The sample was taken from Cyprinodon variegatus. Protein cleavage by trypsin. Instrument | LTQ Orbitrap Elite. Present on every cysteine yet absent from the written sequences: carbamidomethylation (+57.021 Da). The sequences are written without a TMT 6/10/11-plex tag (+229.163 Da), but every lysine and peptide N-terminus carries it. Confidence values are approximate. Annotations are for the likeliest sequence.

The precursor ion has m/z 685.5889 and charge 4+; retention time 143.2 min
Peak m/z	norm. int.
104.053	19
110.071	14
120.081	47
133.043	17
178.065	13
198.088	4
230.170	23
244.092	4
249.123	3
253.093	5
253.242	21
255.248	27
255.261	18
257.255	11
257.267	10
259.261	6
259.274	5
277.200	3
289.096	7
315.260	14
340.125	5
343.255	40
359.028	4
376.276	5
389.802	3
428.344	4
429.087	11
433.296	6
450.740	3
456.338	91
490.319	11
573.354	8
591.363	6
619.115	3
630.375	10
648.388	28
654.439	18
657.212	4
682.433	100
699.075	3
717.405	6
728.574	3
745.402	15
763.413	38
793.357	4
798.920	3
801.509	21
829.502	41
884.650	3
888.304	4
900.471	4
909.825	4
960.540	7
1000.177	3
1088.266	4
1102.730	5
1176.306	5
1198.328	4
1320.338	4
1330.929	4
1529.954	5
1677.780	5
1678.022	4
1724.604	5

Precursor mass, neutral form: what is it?
That works out to 2738.326 Da: (m/z − 1.00728) × 4.

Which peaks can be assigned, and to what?
| m/z | ion |
|---|---|
| 376.276 | y1 +K |
| 433.296 | y2 +G |
| 490.319 | y3 +G |
| 591.363 | y4 +T |
| 648.388 | y5 +G |
| 763.413 | y6 +N(+0.98) |
| 900.471 | y7 +H |
| 450.740 | y7++ |
| 343.255 | b1 +I |
| 456.338 | b2 +I |
| 682.433 | b4 +PE |
| 829.502 | b5 +F |
| 960.540 | b6 +M |
| 573.354 | y4-H2O |
| 630.375 | y5-H2O |
| 745.402 | y6-H2O |
| 315.260 | a1 |
| 428.344 | a2 |
| 654.439 | a4 |
| 801.509 | a5 |
| 249.123 | int(FT) |
| 253.093 | int(HN(+0.98)) |
| 289.096 | int(CQ) |
| 104.053 | immonium M |
| 110.071 | immonium H |
| 120.081 | immonium F |
| 133.043 | immonium C(cam) |
| 230.170 | intact tag |

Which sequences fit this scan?
IIPEFMCQGGDFTNHN(+0.98)GTGGK
Estimated confidence: 99%

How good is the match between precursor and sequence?
The expected m/z is 685.5872, making the error +2.4 ppm.

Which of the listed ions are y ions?
y1, y2, y3, y4, y5, y6 and y7.

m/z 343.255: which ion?
That's b1 at m/z 343.255, in other words the first residue (I), charge 1+.

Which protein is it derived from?
Peptidyl-prolyl cis-trans isomerase (A0A3Q2CMC8), residues 56 to 76; number of other genes with the same peptide: 1.